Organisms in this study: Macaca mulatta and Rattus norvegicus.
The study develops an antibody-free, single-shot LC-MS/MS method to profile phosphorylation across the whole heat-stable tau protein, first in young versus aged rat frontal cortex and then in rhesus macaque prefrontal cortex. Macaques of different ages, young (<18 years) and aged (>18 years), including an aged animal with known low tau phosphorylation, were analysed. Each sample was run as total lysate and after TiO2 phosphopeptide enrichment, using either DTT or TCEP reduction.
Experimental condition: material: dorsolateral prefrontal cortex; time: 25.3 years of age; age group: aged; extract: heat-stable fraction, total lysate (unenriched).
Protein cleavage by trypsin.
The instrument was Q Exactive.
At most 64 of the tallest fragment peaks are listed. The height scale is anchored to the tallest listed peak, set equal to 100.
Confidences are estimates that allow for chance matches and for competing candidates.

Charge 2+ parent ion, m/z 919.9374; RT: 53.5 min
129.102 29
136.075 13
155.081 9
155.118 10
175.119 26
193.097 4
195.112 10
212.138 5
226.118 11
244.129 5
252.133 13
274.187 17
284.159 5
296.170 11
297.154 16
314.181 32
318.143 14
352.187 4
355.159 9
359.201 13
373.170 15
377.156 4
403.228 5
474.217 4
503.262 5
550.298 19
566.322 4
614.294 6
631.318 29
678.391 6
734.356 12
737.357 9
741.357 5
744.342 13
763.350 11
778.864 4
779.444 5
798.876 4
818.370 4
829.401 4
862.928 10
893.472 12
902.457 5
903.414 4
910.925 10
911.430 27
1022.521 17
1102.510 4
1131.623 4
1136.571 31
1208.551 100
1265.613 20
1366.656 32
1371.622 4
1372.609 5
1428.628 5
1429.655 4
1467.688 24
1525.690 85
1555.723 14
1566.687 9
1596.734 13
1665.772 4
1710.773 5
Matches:
- KGQPGYPSSAEYSQPSR	0.99
PTMs: none | Calculated monoisotopic mass: 1837.8595 Da | Bond coverage: 8 of 16 | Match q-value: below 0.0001
Matched peaks: 136.075 [imm. Y] | 155.081 [internal PG] | 175.119 [y1+] | 226.118 [internal QP] | 296.170 [b3-H2O+] | 297.154 [b3-NH3+] | 314.181 [b3+] | 318.143 [internal PGY] | 359.201 [y3+] | 614.294 [b6-NH3+] | 631.318 [b6+] | 737.357 [y6+] | 763.350 [y14++] | 818.370 [y15-H2O++] | 910.925 [prec-H2O++] | 911.430 [prec-NH3++] | 1102.510 [b11+] | 1208.551 [y11+] | 1371.622 [y12+] | 1428.628 [y13+] | 1525.690 [y14+] | 1710.773 [y16+]
Another precursor seems to contribute: DKETTENENTKFEVR (2+, m/z 920.44): 244.129 [b2+] | 274.187 [y2+] | 373.170 [b3+] | 403.228 [y3+] | 474.217 [b4+] | 550.298 [y4+] | 678.391 [y5+] | 779.444 [y6+] | 1022.521 [y8+] | 1136.571 [y9+] | 1265.613 [y10+] | 1366.656 [y11+] | 1566.687 [b13+]